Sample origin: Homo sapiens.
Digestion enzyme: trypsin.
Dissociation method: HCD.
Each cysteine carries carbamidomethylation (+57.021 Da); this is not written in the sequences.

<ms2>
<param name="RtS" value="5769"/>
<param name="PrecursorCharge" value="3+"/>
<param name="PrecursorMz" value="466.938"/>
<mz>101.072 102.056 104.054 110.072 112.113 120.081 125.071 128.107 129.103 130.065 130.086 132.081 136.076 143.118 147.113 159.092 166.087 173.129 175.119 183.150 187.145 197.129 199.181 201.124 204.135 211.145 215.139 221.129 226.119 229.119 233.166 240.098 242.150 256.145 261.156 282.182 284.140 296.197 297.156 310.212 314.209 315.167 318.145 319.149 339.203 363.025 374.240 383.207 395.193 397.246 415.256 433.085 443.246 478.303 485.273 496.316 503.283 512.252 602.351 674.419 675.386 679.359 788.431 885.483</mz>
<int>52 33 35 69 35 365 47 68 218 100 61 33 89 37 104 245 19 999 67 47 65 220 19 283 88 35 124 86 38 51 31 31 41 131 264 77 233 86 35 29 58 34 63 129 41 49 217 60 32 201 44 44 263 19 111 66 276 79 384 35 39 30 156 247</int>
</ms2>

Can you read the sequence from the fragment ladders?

The precursor, m/z 466.938 with charge state 3+, has neutral mass 1397.792 Da.

Take water plus a proton (19.018) as the start and read the y series from the C-terminus:
y1 147.113: +128.095 = K
y2 204.135: +57.022 = G
y3 261.156: +57.021 = G
y4 374.240: +113.084 = L/I
y5 503.283: +129.043 = E
y6 602.351: +99.068 = V
y7 788.431: +186.080 = W
y8 885.483: +97.052 = P
Subtract the last y ion from the whole peptide (MH+): 513.32 = an unresolved gap

The b ions, taken from the N-terminus, build up from a proton (1.007):
b2 201.124: +200.117 = a gap that may be L/I + S, or T + V (this step gives no order)
b3 314.209: +113.085 = L/I
b4 415.256: +101.047 = T

Between the cleavages of b 415.256 and y 885.483, by the precursor mass: 99.07 = V

That gives [200.117]LTVPWVELGGK; these steps do not settle the rest. Mass does not tell L from I, so L stands for either.

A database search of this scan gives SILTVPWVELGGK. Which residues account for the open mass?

200.117: SI, 200.116 by calculation
Whole peptide: calculated 1397.792 Da, measured 1397.792.

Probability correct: 0.99
Fragment matches:
* 102.056 = imm(E)
* 129.103 = y1-H2O
* 130.086 = y1-NH3
* 147.113 = y1
* 159.092 = imm(W)
* 173.129 = a2
* 187.145 = int. LT-CO
* 197.129 = int. VP
* 201.124 = b2
* 204.135 = y2
* 215.139 = int. LT
* 229.119 = int. VE
* 256.145 = int. PW-CO
* 261.156 = y3
* 284.140 = int. PW
* 296.197 = b3-H2O
* 314.209 = b3
* 374.240 = y4
* 383.207 = int. VPW
* 397.246 = b4-H2O
* 415.256 = b4
* 443.246 = y8²⁺
* 485.273 = y5-H2O
* 496.316 = b5-H2O
* 503.283 = y5
* 512.252 = int. PWVE
* 602.351 = y6
* 788.431 = y7
* 885.483 = y8